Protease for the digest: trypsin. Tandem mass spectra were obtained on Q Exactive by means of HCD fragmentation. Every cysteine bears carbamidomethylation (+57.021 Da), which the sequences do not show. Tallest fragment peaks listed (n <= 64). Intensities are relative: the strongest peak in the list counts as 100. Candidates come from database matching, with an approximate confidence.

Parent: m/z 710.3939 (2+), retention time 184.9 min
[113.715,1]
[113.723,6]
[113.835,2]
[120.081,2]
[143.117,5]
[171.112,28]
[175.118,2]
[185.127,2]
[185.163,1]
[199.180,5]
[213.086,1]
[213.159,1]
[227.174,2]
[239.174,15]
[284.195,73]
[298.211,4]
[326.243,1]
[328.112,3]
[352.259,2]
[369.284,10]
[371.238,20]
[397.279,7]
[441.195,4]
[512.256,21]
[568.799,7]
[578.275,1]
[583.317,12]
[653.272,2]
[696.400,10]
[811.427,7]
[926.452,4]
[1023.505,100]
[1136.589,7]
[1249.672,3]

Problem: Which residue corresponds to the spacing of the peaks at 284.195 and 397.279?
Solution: The spacing of 113.084 matches leucine or isoleucine (L/I), whose residue mass is 113.084.

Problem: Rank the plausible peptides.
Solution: VALLPDDLPDPVR
Estimated confidence: 0.99

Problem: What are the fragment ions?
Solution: 143.117 is a(2), 171.112 is b(2), 175.118 is y(1), 185.127 is internal AL, 199.180 is internal LL-28, 213.086 is internal PD, 227.174 is internal LL, 284.195 is b(3), 298.211 is internal ALL, 328.112 is internal PDD, 369.284 is a(4), 371.238 is y(3), 397.279 is b(4), 441.195 is internal LPDD, 512.256 is y(9)(2+), 568.799 is y(10)(2+), 583.317 is y(5), 653.272 is internal PDDLPD, 696.400 is y(6), 811.427 is y(7), 926.452 is y(8), 1023.505 is y(9), 1136.589 is y(10), 1249.672 is y(11)

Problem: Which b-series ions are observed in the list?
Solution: b2, b3 and b4.

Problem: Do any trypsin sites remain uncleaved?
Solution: The peptide contains none.

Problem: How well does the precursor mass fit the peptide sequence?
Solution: -2.6 ppm, based on a calculated m/z of 710.3957.